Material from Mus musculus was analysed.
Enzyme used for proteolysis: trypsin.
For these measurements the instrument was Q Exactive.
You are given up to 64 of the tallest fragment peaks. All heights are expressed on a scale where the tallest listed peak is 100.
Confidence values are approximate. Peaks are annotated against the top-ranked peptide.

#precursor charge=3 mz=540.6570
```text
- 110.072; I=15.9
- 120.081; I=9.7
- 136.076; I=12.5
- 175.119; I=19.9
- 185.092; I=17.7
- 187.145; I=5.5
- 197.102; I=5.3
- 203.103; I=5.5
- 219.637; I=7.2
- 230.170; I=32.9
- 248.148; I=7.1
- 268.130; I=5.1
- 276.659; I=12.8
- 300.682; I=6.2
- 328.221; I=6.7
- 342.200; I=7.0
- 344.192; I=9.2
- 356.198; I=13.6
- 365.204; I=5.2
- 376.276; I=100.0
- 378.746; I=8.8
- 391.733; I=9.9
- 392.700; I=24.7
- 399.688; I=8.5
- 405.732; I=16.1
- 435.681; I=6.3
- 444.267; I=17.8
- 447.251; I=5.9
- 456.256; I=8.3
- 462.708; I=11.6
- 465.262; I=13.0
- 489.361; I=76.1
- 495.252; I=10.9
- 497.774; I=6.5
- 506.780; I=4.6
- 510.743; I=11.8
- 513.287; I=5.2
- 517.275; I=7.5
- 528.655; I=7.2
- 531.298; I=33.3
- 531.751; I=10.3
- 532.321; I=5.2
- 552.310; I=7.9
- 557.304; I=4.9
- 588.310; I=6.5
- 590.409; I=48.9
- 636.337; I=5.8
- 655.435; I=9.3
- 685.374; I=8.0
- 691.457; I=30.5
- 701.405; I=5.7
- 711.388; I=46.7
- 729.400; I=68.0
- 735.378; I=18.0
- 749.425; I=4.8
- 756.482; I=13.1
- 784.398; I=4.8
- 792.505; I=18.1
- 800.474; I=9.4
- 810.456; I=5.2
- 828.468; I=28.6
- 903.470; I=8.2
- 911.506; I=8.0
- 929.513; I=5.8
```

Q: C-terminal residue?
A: That is lysine (K).

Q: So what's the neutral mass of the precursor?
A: In daltons, 1618.949, from (m/z − 1.00728) × 3.

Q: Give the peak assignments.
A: 376.276 (y1 +K(+229.16)); 489.361 (y2 +L); 590.409 (y3 +T); 691.457 (y4 +T); 792.505 (y5 +T); 444.267 (b2 +(+229.16)-VD); 531.298 (b3 +S); 729.400 (b5 +PT); 828.468 (b6 +V); 929.513 (b7 +T); 513.287 (b3-H2O); 711.388 (b5-H2O); 810.456 (b6-H2O); 911.506 (b7-H2O); 701.405 (a5); 800.474 (a6); 185.092 (SP internal); 203.103 (TT internal); 230.170 (cleaved tag)

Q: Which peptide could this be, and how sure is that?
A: (+229.16)-VDSPTVTTTLK(+229.16)
Conf.: confident
Not ruled out: nothing close

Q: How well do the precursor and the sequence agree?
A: The mass error is -3.4 ppm, as the calculated m/z is 540.6589.

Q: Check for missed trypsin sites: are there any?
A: Missed cleavages: none.

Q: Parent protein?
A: Kinesin light chain 1 (Klc1, O88447), residues 457 to 467.